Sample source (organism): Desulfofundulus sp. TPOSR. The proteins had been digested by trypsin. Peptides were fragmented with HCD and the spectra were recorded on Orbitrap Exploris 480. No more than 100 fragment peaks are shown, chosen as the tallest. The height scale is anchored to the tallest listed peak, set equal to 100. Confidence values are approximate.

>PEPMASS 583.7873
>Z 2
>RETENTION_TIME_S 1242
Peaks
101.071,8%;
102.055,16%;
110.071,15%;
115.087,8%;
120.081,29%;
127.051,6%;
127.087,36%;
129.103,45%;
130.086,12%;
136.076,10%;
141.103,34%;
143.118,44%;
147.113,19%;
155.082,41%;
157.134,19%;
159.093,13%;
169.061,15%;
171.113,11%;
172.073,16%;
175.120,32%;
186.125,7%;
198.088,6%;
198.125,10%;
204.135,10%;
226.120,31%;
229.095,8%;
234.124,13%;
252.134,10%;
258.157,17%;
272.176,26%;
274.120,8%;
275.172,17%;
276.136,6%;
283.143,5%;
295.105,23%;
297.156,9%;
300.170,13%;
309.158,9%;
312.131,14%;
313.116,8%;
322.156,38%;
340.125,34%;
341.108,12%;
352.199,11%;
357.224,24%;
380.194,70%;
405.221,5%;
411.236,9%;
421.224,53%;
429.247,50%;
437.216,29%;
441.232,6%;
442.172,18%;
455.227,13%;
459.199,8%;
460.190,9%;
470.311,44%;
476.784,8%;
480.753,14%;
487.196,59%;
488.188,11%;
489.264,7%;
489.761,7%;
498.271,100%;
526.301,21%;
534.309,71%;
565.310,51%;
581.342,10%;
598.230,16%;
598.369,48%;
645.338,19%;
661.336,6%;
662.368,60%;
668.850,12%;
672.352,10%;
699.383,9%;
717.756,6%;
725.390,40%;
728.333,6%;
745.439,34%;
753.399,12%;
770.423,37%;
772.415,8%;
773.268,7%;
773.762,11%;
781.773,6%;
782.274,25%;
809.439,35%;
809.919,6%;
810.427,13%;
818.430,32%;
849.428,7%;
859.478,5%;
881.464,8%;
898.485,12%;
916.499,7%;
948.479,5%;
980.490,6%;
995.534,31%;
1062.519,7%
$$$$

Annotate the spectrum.
| m/z | ion |
|---|---|
| 175.120 | y1 |
| 322.156 | y2 |
| 421.224 | y3 |
| 534.309 | y4 |
| 662.368 | y5 |
| 809.439 | y6 |
| 405.221 | y6^2 |
| 258.157 | y2-CH4SO |
| 357.224 | y3-CH4SO |
| 470.311 | y4-CH4SO |
| 598.369 | y5-CH4SO |
| 645.338 | y5-NH3 |
| 745.439 | y6-CH4SO |
| 859.478 | y7-CH4SO |
| 916.499 | y8-CH4SO |
| 169.061 | b2-H2O |
| 340.125 | b4-H2O |
| 341.108 | b4-NH3 |
| 487.196 | b5-H2O |
| 728.333 | b7-H2O |
| 102.055 | a1 |
| 229.095 | int GGN |
| 101.071 | immonium Q |
| 120.081 | immonium F |

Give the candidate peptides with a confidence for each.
{"EGGNFQLVM(ox)R": "99%"}

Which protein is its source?
UPF0251 protein SAMN02745219_01049 (SAMN02745219_01049, A0A1M6DY21, Desulfofundulus thermosubterraneus), residues 90 to 99.